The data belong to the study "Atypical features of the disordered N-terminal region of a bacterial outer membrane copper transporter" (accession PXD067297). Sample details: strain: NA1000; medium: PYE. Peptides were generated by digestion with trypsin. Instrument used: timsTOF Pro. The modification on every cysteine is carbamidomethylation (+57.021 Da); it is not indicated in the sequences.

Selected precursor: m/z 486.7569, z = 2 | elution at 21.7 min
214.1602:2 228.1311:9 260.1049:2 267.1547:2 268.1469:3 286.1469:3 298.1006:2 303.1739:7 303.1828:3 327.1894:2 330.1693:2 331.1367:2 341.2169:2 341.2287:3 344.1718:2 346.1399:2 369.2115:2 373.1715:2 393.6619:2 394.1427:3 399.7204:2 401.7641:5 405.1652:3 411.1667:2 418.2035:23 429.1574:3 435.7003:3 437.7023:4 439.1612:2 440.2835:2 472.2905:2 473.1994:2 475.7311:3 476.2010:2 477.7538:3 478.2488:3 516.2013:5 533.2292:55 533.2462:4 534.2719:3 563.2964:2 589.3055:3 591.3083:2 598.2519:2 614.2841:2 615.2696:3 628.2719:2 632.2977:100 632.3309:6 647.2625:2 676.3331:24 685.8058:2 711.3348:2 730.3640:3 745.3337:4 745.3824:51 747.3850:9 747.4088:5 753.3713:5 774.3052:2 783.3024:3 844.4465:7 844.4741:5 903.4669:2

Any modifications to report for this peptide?
No, none to report.

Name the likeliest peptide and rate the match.
  GAVLVDDAGR, probability 99%

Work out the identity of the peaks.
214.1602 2 ?
228.1311 9 b3
260.1049 2 ?
267.1547 2 ?
268.1469 3 ?
286.1469 3 y3-NH3
298.1006 2 ?
303.1739 7 y3
303.1828 3 ?
327.1894 2 ?
330.1693 2 ?
331.1367 2 ?
341.2169 2 b4
341.2287 3 ?
344.1718 2 ?
346.1399 2 ?
369.2115 2 ?
373.1715 2 ?
393.6619 2 ?
394.1427 3 ?
399.7204 2 ?
401.7641 5 ?
405.1652 3 ?
411.1667 2 ?
418.2035 23 y4
429.1574 3 ?
435.7003 3 ?
437.7023 4 ?
439.1612 2 ?
440.2835 2 b5
472.2905 2 ?
473.1994 2 ?
475.7311 3 ?
476.2010 2 ?
477.7538 3 precursor-H2O^2+
478.2488 3 precursor-NH3^2+
516.2013 5 y5-NH3
533.2292 55 y5
533.2462 4 ?
534.2719 3 ?
563.2964 2 ?
589.3055 3 ?
591.3083 2 ?
598.2519 2 ?
614.2841 2 y6-H2O
615.2696 3 y6-NH3
628.2719 2 ?
632.2977 100 y6
632.3309 6 ?
647.2625 2 ?
676.3331 24 ?
685.8058 2 ?
711.3348 2 ?
730.3640 3 ?
745.3337 4 ?
745.3824 51 y7
747.3850 9 ?
747.4088 5 ?
753.3713 5 ?
774.3052 2 ?
783.3024 3 ?
844.4465 7 y8
844.4741 5 ?
903.4669 2 ?

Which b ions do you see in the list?
b3, b4 and b5.